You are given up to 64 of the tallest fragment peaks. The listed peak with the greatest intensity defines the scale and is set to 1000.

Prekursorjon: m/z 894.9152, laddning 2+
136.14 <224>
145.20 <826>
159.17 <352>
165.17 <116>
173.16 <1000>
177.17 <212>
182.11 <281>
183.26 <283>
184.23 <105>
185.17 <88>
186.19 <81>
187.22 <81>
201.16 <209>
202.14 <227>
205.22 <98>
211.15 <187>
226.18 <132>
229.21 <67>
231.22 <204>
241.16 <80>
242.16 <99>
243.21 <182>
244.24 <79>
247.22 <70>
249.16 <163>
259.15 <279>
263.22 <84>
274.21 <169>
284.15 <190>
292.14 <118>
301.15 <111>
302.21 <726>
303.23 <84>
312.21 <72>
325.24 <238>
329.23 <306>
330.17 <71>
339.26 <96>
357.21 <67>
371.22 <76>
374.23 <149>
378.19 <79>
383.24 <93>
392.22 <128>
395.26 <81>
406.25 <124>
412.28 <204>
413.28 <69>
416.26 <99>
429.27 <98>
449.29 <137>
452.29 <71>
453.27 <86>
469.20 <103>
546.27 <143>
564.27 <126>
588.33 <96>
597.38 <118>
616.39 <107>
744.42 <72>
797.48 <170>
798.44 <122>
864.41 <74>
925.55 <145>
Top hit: TAEFDWNKPINSGFY (prob. 99%)
Modifications: none
Monoisotopic mass: 1787.8155 Da
Backbone bonds with an ion: 8 of 14
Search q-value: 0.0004
Source protein: Hexamerin 70c (Hex70c, A0A8U1C2Y4)
Position in protein: 284-298
Neutral mass: 1787.816 Da
Residues the ladder does not order: T1-A2, W6-N7, P9-G13
Marked peaks:
182.11,y1
329.23,y2
797.48,y7
925.55,y8
744.42,y12^2+
173.16,b2
302.21,b3
449.29,b4
564.27,b5
864.41,b7
312.21,y2-NH3
284.15,b3-H2O
546.27,b5-H2O
145.20,a2
274.21,a3
136.14,imm(Y)
159.17,imm(W)

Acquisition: Species of origin: Apis mellifera. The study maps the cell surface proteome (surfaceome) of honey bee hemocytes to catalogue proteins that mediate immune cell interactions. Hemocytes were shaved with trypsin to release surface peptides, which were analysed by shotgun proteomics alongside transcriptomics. Recorded for this sample: material: hemocytes; extract: cell-surface tryptic shaving peptides. Enzyme: trypsin. Instrument used: Orbitrap Exploris 240. Fragmentation used: HCD. Fragment masses are of low resolution, good to about 0.5 m/z.